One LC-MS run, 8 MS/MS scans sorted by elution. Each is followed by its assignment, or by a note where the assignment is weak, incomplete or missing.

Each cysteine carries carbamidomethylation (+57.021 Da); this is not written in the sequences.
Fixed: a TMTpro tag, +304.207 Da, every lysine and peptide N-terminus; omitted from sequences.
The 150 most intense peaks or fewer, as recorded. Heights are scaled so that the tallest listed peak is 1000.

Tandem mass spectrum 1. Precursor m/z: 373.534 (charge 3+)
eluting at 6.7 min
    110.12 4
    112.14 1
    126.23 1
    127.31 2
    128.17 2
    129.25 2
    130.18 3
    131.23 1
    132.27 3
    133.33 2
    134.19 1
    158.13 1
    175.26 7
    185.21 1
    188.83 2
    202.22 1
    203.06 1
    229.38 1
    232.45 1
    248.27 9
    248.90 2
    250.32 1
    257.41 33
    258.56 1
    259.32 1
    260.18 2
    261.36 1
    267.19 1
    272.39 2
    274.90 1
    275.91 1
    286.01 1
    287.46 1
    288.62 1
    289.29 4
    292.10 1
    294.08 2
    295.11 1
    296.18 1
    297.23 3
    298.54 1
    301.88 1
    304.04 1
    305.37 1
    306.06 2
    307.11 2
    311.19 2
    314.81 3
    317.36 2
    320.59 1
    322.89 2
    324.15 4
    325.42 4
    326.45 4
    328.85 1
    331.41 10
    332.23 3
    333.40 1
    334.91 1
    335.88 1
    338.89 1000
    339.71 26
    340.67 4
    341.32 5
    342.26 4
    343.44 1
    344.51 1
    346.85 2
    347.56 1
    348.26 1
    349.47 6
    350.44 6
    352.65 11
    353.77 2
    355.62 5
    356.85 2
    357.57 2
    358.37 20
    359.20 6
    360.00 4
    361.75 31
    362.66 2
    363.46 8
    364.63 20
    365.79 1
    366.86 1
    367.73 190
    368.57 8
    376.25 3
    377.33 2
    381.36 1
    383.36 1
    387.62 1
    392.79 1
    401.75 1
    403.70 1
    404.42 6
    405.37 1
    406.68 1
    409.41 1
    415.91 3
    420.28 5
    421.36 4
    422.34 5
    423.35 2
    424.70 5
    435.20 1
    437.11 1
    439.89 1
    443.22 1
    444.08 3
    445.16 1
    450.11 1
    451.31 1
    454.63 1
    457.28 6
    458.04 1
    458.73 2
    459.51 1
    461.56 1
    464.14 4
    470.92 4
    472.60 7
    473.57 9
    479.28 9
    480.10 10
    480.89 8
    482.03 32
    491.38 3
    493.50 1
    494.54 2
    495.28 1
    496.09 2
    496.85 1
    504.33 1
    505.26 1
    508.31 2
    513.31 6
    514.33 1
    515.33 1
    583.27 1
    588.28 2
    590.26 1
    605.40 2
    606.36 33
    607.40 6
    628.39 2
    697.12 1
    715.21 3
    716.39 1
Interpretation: VSDHSNR
Est. probability: 40%
Runners-up: none of these (confidence 60%)
Labelled peaks:
| m/z | ion |
|---|---|
| 257.41 | y4^2 |
| 367.73 | parent-H2O^3 |
| 606.36 | b3 |
| 607.40 | b3 isotope |

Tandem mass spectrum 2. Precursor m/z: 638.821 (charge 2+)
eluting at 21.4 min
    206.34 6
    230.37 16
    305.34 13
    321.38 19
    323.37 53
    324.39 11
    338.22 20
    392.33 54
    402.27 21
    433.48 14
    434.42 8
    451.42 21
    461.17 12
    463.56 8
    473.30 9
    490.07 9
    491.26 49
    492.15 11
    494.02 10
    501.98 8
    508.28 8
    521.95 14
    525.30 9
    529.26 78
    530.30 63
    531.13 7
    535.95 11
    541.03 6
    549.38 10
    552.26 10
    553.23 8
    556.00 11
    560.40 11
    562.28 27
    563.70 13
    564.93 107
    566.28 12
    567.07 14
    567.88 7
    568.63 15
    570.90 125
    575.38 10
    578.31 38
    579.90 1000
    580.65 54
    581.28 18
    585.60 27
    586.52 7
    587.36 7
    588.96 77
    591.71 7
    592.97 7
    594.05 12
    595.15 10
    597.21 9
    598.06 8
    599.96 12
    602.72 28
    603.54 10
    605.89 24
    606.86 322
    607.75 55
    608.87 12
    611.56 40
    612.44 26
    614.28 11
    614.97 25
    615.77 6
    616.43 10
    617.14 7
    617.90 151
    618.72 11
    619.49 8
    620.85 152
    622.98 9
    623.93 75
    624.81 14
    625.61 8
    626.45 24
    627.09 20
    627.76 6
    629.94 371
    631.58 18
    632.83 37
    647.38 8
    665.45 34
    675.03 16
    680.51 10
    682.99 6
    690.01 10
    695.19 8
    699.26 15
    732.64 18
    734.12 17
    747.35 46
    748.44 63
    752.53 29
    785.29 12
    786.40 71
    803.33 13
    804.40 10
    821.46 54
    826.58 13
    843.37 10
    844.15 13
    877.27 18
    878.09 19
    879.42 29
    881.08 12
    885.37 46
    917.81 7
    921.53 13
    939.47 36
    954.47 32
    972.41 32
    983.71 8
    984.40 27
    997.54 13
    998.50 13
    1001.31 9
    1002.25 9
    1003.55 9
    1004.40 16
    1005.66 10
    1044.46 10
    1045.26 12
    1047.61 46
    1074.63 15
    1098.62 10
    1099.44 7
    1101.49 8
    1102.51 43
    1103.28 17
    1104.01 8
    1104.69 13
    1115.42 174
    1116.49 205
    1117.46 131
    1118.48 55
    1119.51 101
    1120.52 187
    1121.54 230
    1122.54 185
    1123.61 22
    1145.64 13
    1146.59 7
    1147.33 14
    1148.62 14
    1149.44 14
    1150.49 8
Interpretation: unidentified

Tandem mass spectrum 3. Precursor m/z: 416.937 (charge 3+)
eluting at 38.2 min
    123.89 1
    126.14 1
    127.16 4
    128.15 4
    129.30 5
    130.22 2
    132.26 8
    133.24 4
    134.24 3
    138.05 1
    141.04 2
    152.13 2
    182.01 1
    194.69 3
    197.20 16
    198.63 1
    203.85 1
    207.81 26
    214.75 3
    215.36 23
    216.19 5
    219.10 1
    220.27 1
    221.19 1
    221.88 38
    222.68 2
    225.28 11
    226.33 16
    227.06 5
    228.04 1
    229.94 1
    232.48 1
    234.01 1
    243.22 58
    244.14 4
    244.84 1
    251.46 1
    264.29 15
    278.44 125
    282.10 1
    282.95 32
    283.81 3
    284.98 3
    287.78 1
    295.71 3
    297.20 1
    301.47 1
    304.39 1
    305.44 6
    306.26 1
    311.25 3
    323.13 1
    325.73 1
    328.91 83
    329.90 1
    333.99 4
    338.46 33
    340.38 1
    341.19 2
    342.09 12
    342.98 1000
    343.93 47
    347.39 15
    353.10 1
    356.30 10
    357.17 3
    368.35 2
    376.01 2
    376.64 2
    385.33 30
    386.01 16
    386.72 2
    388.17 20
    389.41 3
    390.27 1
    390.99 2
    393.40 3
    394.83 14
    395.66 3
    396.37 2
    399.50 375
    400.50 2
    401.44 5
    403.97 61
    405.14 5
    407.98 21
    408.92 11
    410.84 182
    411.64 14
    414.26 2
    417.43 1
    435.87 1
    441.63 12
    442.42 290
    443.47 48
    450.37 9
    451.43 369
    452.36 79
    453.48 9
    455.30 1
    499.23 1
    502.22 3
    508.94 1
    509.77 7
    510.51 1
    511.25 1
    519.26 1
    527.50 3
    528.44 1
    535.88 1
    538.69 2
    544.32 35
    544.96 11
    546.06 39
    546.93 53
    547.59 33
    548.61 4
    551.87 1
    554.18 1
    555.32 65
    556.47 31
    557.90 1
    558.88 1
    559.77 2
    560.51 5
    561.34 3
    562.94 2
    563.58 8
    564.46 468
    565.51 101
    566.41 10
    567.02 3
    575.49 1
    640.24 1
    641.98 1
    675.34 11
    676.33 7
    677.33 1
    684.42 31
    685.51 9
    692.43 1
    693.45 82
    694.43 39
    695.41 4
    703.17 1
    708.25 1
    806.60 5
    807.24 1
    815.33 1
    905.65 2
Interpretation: none found

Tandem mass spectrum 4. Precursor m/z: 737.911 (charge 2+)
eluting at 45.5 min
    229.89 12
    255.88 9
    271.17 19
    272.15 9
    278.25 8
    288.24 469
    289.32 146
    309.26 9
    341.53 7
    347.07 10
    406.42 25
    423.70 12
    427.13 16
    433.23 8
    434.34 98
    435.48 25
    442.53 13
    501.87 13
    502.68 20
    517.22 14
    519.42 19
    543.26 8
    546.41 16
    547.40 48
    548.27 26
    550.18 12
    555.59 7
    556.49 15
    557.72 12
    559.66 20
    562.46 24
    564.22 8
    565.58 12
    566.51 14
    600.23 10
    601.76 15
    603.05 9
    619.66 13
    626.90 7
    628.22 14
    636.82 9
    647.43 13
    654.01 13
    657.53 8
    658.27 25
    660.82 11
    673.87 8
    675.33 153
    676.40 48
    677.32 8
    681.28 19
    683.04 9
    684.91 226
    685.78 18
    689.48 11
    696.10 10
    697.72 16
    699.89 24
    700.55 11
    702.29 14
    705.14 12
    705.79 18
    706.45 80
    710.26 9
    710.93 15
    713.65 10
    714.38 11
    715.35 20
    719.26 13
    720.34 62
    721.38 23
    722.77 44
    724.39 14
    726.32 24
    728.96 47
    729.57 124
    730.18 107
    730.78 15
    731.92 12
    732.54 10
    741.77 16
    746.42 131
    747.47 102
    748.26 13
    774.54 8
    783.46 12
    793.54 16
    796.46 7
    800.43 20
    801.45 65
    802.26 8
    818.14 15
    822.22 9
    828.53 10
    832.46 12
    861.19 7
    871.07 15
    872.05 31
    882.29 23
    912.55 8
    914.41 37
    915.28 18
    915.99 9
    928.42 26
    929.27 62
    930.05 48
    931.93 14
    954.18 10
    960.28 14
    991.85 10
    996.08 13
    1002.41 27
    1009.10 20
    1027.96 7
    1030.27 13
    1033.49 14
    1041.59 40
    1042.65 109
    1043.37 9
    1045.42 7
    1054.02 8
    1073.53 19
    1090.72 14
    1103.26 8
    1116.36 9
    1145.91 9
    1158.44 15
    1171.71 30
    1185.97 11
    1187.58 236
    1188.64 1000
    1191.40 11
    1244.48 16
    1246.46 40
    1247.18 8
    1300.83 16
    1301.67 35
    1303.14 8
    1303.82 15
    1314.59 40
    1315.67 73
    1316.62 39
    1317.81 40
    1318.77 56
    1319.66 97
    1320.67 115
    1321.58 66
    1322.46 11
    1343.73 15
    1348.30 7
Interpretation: EIQAPASADIR
Est. probability: 70%
Runners-up: none of these (confidence 30%)
Labelled peaks:
| m/z | ion |
|---|---|
| 288.24 | y2 |
| 406.42 | a1 |
| 434.34 | b1 |
| 435.48 | b1 isotope |
| 547.40 | b2 |
| 658.27 | b3-NH3 |
| 675.33 | b3 |
| 676.40 | b3 isotope |
| 728.96 | parent-H2O^2 |
| 746.42 | b4 |
| 914.41 | b6 |
| 915.28 | b6 isotope |
| 928.42 | y9 |
| 1041.59 | y10 |
| 1187.58 | b9 |

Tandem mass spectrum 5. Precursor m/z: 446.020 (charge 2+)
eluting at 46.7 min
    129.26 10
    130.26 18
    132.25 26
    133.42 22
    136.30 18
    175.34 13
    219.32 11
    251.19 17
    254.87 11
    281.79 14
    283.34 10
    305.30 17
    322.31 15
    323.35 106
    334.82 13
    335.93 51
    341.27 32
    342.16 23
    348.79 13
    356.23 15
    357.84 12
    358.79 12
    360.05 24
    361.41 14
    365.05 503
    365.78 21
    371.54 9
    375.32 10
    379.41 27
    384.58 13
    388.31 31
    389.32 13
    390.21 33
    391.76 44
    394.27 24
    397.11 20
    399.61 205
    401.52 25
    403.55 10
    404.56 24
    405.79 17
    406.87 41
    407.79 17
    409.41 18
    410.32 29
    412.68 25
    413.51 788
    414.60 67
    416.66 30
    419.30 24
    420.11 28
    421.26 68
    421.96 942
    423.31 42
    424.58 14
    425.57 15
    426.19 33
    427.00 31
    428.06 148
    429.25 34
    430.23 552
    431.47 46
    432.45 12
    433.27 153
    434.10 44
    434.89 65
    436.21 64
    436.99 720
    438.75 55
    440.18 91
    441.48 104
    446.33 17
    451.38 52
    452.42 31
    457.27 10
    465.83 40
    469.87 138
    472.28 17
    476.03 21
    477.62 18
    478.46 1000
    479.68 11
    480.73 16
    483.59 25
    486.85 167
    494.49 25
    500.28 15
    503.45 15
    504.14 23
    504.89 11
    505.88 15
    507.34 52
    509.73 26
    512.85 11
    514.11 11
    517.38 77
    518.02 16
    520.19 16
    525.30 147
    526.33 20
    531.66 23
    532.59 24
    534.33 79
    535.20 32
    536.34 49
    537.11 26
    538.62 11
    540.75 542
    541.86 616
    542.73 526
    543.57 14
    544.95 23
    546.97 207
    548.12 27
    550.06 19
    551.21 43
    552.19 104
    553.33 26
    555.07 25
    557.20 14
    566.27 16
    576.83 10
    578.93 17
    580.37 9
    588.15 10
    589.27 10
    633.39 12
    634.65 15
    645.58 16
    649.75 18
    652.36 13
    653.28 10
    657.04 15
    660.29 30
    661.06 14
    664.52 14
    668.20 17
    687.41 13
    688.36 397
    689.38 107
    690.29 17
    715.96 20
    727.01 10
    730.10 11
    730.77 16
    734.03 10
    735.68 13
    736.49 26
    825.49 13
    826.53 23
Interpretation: none found

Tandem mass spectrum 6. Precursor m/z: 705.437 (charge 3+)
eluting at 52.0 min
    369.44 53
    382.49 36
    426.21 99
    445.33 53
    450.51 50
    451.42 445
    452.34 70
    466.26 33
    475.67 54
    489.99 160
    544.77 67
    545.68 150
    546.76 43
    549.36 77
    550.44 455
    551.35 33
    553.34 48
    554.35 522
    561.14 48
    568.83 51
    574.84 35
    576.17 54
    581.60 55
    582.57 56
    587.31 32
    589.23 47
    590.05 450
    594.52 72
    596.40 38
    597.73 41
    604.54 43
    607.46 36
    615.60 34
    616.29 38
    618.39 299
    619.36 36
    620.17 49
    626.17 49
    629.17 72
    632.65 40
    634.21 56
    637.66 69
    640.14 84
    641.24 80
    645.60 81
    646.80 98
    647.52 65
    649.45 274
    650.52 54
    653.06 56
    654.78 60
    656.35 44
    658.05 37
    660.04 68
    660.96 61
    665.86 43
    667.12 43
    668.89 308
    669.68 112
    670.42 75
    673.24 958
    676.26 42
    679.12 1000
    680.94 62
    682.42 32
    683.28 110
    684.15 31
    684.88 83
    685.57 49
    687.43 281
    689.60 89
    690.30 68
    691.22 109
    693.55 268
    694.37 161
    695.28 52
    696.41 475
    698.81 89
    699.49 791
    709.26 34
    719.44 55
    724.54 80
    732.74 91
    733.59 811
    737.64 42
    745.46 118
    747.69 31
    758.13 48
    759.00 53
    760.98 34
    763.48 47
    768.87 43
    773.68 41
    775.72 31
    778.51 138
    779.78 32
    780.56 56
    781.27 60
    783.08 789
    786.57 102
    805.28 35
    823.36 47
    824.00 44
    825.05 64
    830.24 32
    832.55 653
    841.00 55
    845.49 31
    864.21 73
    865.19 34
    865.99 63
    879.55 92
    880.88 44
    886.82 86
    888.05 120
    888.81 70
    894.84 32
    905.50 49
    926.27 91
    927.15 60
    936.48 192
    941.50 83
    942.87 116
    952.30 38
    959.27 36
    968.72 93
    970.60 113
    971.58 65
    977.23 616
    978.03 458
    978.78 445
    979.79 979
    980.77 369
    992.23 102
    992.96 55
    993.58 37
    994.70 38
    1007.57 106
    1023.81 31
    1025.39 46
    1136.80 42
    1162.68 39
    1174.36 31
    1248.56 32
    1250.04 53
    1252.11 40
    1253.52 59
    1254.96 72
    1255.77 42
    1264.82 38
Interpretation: no reliable match

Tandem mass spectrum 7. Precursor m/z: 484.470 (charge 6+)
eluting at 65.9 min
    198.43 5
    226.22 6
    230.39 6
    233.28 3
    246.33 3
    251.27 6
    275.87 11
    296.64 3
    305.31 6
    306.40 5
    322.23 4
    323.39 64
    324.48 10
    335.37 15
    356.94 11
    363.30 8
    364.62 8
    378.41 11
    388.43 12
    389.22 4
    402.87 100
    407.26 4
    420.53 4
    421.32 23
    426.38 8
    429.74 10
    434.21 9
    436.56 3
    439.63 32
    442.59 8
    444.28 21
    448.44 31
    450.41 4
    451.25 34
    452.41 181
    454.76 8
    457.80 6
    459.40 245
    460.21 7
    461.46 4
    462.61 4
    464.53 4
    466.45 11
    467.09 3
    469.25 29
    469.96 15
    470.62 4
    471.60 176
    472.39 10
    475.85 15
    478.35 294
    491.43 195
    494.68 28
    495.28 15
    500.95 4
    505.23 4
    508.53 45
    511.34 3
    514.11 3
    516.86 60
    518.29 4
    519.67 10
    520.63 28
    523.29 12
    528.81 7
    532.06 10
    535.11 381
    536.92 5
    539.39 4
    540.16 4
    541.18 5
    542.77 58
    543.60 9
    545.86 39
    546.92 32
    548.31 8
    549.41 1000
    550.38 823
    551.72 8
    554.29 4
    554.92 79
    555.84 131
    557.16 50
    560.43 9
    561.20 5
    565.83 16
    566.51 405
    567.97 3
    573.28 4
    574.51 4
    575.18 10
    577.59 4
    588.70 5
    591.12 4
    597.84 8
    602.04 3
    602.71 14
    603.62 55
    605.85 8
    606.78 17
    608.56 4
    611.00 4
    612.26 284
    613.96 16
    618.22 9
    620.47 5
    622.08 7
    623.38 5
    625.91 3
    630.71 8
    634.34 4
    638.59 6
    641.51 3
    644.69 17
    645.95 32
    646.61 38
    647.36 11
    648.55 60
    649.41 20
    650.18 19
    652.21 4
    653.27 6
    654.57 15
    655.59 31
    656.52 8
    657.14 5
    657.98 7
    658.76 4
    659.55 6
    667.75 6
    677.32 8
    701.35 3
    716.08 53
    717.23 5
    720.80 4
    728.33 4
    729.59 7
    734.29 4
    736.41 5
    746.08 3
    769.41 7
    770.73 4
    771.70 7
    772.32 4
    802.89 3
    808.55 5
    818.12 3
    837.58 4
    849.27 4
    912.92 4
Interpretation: unknown

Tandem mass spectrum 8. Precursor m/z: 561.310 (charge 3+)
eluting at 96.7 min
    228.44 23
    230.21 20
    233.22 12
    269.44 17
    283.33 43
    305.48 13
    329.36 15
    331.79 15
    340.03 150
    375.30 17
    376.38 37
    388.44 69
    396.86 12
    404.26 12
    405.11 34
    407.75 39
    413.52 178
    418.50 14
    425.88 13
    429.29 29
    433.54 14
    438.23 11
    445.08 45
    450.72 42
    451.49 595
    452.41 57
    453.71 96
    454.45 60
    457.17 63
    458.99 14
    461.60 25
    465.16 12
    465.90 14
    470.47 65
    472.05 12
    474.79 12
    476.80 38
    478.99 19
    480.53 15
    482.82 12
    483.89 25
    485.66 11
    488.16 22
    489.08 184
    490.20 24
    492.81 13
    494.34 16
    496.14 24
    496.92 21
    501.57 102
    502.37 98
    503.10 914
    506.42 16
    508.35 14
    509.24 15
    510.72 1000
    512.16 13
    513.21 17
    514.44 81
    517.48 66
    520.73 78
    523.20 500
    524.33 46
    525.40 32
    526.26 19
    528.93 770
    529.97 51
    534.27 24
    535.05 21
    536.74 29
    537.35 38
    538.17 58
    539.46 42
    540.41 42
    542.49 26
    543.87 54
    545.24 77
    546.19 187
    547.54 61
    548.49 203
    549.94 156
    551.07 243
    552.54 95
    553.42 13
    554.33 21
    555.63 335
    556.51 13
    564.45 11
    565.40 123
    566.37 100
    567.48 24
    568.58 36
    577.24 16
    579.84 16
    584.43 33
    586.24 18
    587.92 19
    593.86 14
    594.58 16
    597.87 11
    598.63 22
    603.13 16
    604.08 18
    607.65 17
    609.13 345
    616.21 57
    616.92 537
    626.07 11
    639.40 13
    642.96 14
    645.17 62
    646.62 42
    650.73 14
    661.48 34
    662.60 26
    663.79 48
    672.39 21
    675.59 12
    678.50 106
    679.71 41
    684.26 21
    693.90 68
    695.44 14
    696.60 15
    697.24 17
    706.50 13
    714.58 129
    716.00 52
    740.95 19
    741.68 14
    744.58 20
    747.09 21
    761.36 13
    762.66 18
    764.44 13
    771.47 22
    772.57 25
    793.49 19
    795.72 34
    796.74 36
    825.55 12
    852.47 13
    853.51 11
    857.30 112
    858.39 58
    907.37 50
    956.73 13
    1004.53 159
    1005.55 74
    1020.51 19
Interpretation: no reliable match

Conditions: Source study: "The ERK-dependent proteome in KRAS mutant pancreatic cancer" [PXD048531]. Taxonomy: Homo sapiens. Recorded for this sample: material: cultured cells; health: pancreatic ductal adenocarcinoma (KRAS mutant); extract: total peptides (global proteome); multiplexed conditions: SCH772984 1 uM vs vehicle (DMSO), 1 h and 24 h; fraction: 8. Peptides were produced with trypsin as the protease. The peptide ions were fragmented by CID; the mass spectrometer was Orbitrap Fusion Lumos. MS2 resolution: low (0.5 m/z tolerance).